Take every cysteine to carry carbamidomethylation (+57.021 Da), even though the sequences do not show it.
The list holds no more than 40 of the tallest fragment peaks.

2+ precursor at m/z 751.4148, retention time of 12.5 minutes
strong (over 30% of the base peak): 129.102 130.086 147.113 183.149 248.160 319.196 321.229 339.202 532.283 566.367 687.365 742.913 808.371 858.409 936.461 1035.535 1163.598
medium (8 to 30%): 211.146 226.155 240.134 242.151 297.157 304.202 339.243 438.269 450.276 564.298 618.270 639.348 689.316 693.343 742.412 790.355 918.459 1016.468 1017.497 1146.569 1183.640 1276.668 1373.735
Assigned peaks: y1 (147.113), y2 (248.160), y3 (319.196), y6 (564.298), y7 (693.343), y8 (808.371), y9 (936.461), y10 (1035.535), y11 (1163.598), y12 (1276.668), y13 (1373.735), y13++ (687.365), b2 (226.155), b3 (339.243), b5 (566.367), b11 (1183.640), y1-H2O (129.102), y1-NH3 (130.086), y8-H2O (790.355), y9-H2O (918.459), y11-NH3 (1146.569), b3-H2O (321.229), b4-NH3 (450.276), parent-H2O++ (742.412), parent-NH3++ (742.913), internal PL-CO (183.149), internal PL (211.146), internal LQ (242.151), internal PLQ (339.202), internal PLQV (438.269)
First choice: KPLQVKDESSAATK
P(correct): 99%
Modifications: none
Measured neutral mass: 1500.815 Da

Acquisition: Sample conditions: run type: standard. Precursor fragmentation: HCD. These are synthetic peptides, not a digest.